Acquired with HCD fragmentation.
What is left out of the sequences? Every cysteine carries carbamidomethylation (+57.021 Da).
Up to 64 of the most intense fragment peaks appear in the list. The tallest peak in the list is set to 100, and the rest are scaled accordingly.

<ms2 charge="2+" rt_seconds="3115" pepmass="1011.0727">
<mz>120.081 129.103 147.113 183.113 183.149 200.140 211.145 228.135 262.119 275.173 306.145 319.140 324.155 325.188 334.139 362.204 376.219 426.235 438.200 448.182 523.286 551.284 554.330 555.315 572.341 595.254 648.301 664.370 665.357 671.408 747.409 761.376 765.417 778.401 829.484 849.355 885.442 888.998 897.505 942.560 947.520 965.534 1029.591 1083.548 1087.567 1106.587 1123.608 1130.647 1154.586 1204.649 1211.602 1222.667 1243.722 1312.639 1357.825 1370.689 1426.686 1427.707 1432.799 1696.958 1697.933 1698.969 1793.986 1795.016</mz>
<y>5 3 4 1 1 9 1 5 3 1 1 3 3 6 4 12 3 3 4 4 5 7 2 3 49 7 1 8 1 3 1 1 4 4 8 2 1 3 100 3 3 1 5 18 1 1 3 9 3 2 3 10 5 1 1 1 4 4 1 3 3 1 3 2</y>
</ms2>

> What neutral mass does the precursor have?
It is 2020.131 Da, since (m/z − 1.00728) × 2 gives that value.

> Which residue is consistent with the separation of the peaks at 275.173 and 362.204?
Between the peaks lies a gap of 87.031, matching serine (S), for which the residue mass is 87.032.

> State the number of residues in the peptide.
19 amino acid residues.

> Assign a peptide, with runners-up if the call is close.
NLPPENLITSISAVPISQK (confidence 99%)

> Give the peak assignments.
897.505 (y(17)++) | 572.341 (y(5)) | 362.204 (y(3)) | 200.140 (a(2)) | 1130.647 (y(11)) | 829.484 (y(8)) | 664.370 (int. PPENLI) | 551.284 (b(5)) | 325.188 (b(3)) | 1243.722 (y(12)) | 523.286 (a(5)) | 228.135 (b(2)) | 1029.591 (y(10)) | 438.200 (int. PPEN) | 147.113 (y(1)) | 778.401 (b(7)) | 888.998 (y(17)-NH3++) | 671.408 (y(6)) | 129.103 (y(1)-H2O) | 555.315 (y(5)-NH3) | 324.155 (int. PPE) | 1696.958 (y(16)) | 1793.986 (y(17)) | 426.235 (int. PISQ) | 942.560 (y(9)) | 554.330 (y(5)-H2O) | 183.149 (int. LP-CO) | 211.145 (int. LP) | 648.301 (b(6)-NH3) | 761.376 (b(7)-NH3) | 306.145 (int. PPE-H2O) | 275.173 (y(2))

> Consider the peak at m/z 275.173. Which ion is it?
m/z 275.173 is due to y(2), that is, the last 2 residues (QK), charge 1+.